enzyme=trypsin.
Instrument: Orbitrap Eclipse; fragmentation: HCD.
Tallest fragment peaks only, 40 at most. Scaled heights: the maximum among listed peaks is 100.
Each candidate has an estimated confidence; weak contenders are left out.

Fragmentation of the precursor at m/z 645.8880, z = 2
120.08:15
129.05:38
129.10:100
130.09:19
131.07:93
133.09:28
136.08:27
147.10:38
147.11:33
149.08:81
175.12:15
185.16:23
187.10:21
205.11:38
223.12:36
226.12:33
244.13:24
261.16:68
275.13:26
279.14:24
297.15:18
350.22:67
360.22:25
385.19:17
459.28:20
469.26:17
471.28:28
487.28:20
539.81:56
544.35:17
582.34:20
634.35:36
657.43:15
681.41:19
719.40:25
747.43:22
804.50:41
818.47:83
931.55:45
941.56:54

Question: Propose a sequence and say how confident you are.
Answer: VIHHFIALVNK (0.99)

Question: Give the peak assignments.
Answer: y(1)+ (147.11), y(2)+ (261.16), y(3)+ (360.22), y(5)+ (544.35), y(6)+ (657.43), y(7)+ (804.50), y(8)+ (941.56), y(8)++ (471.28), y(9)++ (539.81), b(3)+ (350.22), b(4)+ (487.28), b(5)+ (634.35), b(6)+ (747.43), b(7)+ (818.47), b(8)+ (931.55), y(1)-H2O+ (129.10), y(1)-NH3+ (130.09), y(2)-NH3+ (244.13), a(2)+ (185.16), a(4)+ (459.28), int. HH (275.13), int. HFIA (469.26), imm(F) (120.08)

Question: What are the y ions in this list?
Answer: y1, y2, y3, y5, y6, y7, y8 and y9.

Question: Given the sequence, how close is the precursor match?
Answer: The m/z should be 645.8877 in theory, so the error is +0.5 ppm.

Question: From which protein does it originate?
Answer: Ubiquitin carboxyl-terminal hydrolase (Uch, P35122), residues 161 to 171.

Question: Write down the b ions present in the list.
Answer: b3, b4, b5, b6, b7 and b8.